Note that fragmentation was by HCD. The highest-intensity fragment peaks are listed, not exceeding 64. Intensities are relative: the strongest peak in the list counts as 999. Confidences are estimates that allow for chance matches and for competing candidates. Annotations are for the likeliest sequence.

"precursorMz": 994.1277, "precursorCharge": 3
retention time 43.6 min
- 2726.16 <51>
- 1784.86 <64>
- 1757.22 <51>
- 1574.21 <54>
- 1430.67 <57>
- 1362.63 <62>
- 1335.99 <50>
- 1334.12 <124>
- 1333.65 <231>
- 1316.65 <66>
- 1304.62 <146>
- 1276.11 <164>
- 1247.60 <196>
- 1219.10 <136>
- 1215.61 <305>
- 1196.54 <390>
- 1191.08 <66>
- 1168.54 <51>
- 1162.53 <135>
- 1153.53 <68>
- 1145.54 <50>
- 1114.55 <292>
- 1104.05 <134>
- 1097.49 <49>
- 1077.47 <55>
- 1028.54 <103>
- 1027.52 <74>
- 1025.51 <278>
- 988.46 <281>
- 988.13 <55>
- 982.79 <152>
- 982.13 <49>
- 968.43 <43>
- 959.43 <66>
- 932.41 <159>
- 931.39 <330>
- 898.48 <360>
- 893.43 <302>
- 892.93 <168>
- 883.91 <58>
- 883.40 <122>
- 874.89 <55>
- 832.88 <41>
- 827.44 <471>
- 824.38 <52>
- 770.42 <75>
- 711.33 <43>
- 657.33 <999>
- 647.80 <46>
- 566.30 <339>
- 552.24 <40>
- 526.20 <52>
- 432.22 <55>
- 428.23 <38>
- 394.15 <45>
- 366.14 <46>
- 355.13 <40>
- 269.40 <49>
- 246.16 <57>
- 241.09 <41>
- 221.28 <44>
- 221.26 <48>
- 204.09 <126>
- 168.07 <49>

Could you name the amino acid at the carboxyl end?
Residue: arginine (R).

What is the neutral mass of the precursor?
2979.361 Da, where the mass equals 3 times (m/z − 1.00728).

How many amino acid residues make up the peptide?
33 residues in total.

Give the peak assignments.
- 246.16: y(2)
- 432.22: y(4)
- 657.33: y(6)
- 770.42: y(7)
- 827.44: y(8)
- 898.48: y(9)
- 1027.52: y(10)
- 1114.55: y(11)
- 1215.61: y(12)
- 1316.65: y(13)
- 1430.67: y(14)
- 1784.86: y(17)
- 892.93: y(17)^2
- 1025.51: y(20)^2
- 1219.10: y(24)^2
- 1247.60: y(25)^2
- 1276.11: y(26)^2
- 1304.62: y(27)^2
- 931.39: b(13)
- 1196.54: b(16)
- 711.33: b(18)^2
- 832.88: b(20)^2
- 883.40: b(21)^2
- 1077.47: b(25)^2
- 1162.53: b(27)^2
- 883.91: y(17)-18^2
- 241.09: b(4)-18
- 355.13: b(6)-18
- 526.20: b(9)-18
- 874.89: b(21)-17^2
- 968.43: b(23)-18^2
- 1097.49: b(26)-17^2
- 1153.53: b(27)-18^2
- 1168.54: a(16)
- 988.13: prec-18^3
- 988.46: prec-17^3
- 428.23: internal SSRP
- 893.43: y(17)^2 isotope

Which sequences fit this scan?
GGSGGGGGGGSSRPPAPQENTTSEAGLPQGEAR
Assignment confidence: 99%

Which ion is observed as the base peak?
m/z: 657.33 | Ion: y(6) | Description: the last 6 residues (PQGEAR), charge 1+

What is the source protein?
RNA-binding protein Raly (RALY, Q9UKM9), residues 242 to 274.